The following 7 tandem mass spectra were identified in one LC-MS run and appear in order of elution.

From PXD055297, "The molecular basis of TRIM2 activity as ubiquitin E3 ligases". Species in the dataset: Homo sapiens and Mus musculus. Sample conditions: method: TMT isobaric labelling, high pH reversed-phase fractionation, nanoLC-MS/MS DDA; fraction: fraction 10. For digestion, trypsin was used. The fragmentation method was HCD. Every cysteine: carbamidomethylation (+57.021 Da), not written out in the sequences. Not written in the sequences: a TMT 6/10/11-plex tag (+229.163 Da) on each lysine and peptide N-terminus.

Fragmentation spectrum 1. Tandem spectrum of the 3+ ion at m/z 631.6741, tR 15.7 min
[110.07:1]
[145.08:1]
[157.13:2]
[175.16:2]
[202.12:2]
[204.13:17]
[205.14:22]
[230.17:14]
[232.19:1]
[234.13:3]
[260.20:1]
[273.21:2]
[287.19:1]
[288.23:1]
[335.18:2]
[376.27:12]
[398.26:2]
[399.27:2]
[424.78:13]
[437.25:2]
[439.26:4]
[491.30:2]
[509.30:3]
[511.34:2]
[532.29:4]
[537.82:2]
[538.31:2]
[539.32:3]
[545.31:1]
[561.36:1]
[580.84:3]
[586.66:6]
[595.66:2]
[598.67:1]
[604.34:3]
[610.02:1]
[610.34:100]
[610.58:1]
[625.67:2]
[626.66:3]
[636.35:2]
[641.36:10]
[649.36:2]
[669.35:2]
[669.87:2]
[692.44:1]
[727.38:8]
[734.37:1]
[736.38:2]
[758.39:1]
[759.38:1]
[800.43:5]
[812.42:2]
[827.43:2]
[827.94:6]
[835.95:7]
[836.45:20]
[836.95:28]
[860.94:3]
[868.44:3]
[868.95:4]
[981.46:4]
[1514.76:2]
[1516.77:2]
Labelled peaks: y1 +K 376.27; y2 +D 491.30; y3++ +K 424.78; y5++ +ND 539.32; b1 +G 287.19; b4 +SGT 532.29; b5 +H 669.35; b5++ 335.18; b10++ 759.38; b8-CH4SO 981.46; a5 641.36; prec-CH4SO+++ 610.34; prec-H2O+++ 625.67; immonium H 110.07; intact tag 230.17
Rank 1: GSGTHM[+15.9949]NDKDK
Confidence: very likely, 90%
Not ruled out: n/a
From protein: Basigin (Bsg, P18572); Taxon: Mus musculus; Observed mass: 1892.000 Da

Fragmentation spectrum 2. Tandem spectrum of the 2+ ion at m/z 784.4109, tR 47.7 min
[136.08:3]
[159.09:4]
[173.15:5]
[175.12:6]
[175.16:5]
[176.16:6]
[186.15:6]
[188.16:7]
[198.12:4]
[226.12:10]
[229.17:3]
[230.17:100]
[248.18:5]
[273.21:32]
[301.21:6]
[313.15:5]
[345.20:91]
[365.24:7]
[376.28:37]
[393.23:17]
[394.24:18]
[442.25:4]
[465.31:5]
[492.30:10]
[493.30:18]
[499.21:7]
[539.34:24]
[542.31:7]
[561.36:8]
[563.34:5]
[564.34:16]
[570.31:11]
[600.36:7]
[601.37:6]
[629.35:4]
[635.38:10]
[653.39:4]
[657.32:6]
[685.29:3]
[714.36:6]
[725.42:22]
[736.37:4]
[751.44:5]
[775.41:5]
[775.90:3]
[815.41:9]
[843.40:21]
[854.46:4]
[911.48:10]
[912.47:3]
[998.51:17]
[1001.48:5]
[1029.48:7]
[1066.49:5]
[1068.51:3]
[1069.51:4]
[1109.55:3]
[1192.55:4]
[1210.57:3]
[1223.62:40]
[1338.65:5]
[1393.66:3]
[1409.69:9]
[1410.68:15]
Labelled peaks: y1 +K 376.28; y2 +Y 539.34; y3 +W 725.42; y4 +E 854.46; y5 +G 911.48; y6 +S 998.51; y8 +PQ 1223.62; b1 +D 345.20; b2 +P 442.25; b3 +Q 570.31; b5 +SG 714.36; b6 +E 843.40; b7 +W 1029.48; b8 +Y 1192.55; y7-NH3 1109.55; a3 542.31; a6 815.41; a7 1001.48; prec-H2O++ 775.41; prec-NH3++ 775.90; int PQ-CO 198.12; int PQ 226.12; int PQS 313.15; int PQSGE 499.21; int PQSGEW 685.29; immonium Y 136.08; immonium W 159.09; intact tag 230.17
Rank 1: DPQSGEWYK
Confidence: near certain, 99%
Not ruled out: n/a
Observed mass: 1566.807 Da

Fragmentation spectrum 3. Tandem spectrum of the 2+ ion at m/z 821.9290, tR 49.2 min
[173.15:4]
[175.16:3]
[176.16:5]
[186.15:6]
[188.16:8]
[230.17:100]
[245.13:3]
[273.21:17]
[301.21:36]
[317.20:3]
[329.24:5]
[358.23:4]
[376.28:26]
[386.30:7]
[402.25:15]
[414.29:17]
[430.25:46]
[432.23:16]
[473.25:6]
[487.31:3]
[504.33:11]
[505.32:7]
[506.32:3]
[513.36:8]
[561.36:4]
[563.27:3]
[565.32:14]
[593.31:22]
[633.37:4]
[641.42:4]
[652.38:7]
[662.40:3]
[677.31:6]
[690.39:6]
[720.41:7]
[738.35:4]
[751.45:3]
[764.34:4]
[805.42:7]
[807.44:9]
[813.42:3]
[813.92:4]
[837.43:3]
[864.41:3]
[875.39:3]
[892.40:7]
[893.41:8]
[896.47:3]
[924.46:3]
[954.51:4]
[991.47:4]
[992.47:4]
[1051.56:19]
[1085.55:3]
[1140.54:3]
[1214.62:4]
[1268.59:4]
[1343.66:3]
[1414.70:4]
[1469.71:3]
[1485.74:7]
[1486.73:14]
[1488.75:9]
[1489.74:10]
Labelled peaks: y1 +K 376.28; y2 +E 505.32; y3 +F 652.38; y4 +V 751.45; b1 +S 317.20; b2 +D 432.23; b4 +MN 677.31; b5 +S 764.34; b6 +Q 892.40; b7 +V 991.47; y2-H2O 487.31; a6 864.41; intact tag 230.17; b7 13C 992.47
Rank 1: SDMNSQVFEK
Confidence: near certain, 99%
Not ruled out: n/a
From protein: Transport and Golgi organization protein 1 homolog (Mia3, Q8BI84); Taxon: Mus musculus; Observed mass: 1641.843 Da

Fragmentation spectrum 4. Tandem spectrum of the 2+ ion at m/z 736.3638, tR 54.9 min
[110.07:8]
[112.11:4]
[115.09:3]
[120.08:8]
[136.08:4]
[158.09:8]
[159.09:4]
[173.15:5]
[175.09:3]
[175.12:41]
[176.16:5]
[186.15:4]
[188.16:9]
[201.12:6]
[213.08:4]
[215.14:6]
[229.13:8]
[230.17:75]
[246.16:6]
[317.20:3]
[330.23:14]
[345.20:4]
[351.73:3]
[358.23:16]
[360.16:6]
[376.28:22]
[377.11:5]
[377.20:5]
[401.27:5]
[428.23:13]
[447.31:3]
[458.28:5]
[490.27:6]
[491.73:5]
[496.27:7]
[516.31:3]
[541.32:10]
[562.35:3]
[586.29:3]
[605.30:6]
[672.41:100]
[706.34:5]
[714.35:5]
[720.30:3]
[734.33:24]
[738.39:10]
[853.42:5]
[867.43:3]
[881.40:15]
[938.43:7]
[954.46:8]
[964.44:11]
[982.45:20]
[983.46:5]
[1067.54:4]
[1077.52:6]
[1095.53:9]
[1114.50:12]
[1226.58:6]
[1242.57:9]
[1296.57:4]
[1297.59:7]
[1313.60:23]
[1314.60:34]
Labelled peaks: y1 +R 175.12; y2 +A 246.16; y3 +M 377.20; y6 +FTL 738.39; y7 +E 867.43; y8 +S 954.46; y9 +C 1114.50; b1 +Q 358.23; b3 +CS 605.30; b4 +E 734.33; b5 +F 881.40; b6 +T 982.45; b7 +L 1095.53; b8 +M 1226.58; b9 +A 1297.59; y1-NH3 158.09; y2-NH3 229.13; y3-NH3 360.16; b6-H2O 964.44; b7-H2O 1077.52; a1 330.23; a2 490.27; a4 706.34; a7 1067.54; int CSE 377.11; immonium F 120.08; intact tag 230.17
Rank 1: QCSEFTLMAR
Confidence: near certain, 99%
Not ruled out: n/a
Observed mass: 1470.713 Da

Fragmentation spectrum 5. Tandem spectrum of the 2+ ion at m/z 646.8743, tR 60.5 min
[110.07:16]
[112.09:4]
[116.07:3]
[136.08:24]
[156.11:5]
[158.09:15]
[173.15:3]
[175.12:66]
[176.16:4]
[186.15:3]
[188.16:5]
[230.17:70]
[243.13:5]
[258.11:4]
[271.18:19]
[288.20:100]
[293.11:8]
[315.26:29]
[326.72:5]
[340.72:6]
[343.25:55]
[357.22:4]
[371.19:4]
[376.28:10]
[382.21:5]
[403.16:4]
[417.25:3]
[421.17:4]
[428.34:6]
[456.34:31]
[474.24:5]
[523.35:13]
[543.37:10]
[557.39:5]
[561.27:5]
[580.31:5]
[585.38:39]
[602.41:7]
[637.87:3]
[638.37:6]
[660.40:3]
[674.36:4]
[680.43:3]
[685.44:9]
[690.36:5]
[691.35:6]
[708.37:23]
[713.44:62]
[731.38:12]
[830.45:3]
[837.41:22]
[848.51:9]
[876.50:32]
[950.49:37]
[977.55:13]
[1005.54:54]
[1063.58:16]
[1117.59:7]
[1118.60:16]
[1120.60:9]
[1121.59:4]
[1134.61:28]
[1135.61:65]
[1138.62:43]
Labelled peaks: y1 +R 175.12; y2 +L 288.20; y3 +E 417.25; y4 +Y 580.31; y5 +Q 708.37; y6 +E 837.41; y7 +I 950.49; b1 +L 343.25; b2 +I 456.34; b3 +E 585.38; b4 +Q 713.44; b5 +Y 876.50; b6 +E 1005.54; y1-NH3 158.09; y2-NH3 271.18; y5-H2O 690.36; a1 315.26; a2 428.34; a3 557.39; a4 685.44; a5 848.51; a6 977.55; prec-H2O++ 637.87; prec-NH3++ 638.37; int IE 243.13; int EQ 258.11; int YE 293.11; int IEQ 371.19; int EQY-H2O 403.16; int EQY 421.17; immonium R-NH3 112.09; immonium Y 136.08; intact tag 230.17
Rank 1: LIEQYELR
Confidence: near certain, 99%
Not ruled out: n/a
Observed mass: 1291.734 Da

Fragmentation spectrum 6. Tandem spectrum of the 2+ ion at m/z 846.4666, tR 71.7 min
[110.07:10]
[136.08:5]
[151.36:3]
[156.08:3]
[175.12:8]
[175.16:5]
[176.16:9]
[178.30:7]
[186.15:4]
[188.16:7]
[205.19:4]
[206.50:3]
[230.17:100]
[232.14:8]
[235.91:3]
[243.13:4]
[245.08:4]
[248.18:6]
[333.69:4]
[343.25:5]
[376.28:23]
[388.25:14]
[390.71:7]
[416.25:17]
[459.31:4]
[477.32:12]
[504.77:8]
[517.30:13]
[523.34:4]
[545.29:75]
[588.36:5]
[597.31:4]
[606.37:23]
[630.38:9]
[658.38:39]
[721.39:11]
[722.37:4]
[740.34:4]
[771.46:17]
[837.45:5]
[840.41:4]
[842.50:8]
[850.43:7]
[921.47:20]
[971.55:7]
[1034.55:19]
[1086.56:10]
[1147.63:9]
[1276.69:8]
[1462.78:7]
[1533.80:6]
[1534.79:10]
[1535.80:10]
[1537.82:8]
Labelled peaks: y1 +K 376.28; y2 +T 477.32; y3 +E 606.37; y4 +D 721.39; y5 +E 850.43; y6 +A 921.47; y7 +I 1034.55; y8 +I 1147.63; y9 +E 1276.69; b1 +W 416.25; b2 +E 545.29; b3 +I 658.38; b4 +I 771.46; b5 +A 842.50; b6 +E 971.55; b7 +D 1086.56; y2-H2O 459.31; y3-H2O 588.36; a1 388.25; a2 517.30; a3 630.38; prec-H2O++ 837.45; int EI 243.13; intact tag 230.17
Rank 1: WEIIAEDETK
Confidence: near certain, 99%
Not ruled out: n/a
Observed mass: 1690.919 Da

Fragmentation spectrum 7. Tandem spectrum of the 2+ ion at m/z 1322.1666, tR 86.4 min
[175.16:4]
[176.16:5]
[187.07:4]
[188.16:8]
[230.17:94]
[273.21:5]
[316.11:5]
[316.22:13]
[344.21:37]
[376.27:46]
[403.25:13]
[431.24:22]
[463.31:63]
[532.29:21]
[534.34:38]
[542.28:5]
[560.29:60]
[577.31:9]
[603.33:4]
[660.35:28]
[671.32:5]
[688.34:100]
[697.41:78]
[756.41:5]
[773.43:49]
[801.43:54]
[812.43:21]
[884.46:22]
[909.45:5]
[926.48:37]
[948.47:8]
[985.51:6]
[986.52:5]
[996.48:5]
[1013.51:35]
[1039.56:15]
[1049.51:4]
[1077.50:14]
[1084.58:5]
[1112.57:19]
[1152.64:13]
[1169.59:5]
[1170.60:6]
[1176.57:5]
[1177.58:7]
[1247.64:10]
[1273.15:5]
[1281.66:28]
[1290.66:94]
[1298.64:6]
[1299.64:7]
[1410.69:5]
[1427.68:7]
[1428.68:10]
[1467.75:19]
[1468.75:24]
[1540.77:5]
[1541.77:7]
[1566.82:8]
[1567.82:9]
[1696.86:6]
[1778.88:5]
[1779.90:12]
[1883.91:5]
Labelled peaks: y1 +K 376.27; y2 +S 463.31; y3 +A 534.34; y4 +Y 697.41; y5 +D 812.43; y6 +N 926.48; y7 +I 1039.56; y8 +L 1152.64; y11 +GEE 1467.75; y12 +V 1566.82; b1 +N 344.21; b2 +S 431.24; b3 +E 560.29; b4 +Q 688.34; b5 +I 801.43; b6 +M[+15.9949] 948.47; b7 +E 1077.50; b8 +V 1176.57; y6-NH3 909.45; b3-H2O 542.28; b4-NH3 671.32; b6-CH4SO 884.46; b7-CH4SO 1013.51; b8-CH4SO 1112.57; b9-CH4SO 1169.59; b10-CH4SO 1298.64; b11-CH4SO 1427.68; b12-CH4SO 1540.77; a1 316.22; a2 403.25; a3 532.29; a4 660.35; a5 773.43; a7 1049.51; int GE 187.07; int GEE 316.11; intact tag 230.17; b9-CH4SO 13C 1170.60; b8 13C 1177.58; b10-CH4SO 13C 1299.64; b11-CH4SO 13C 1428.68; y11 13C 1468.75; b12-CH4SO 13C 1541.77; y12 13C 1567.82
Rank 1: NSEQIM[+15.9949]EVGEELINDYASK
Confidence: near certain, 99%
Not ruled out: n/a
From protein: ER membrane protein complex subunit 2 (Emc2, Q9CRD2); Taxon: Mus musculus; Observed mass: 2642.319 Da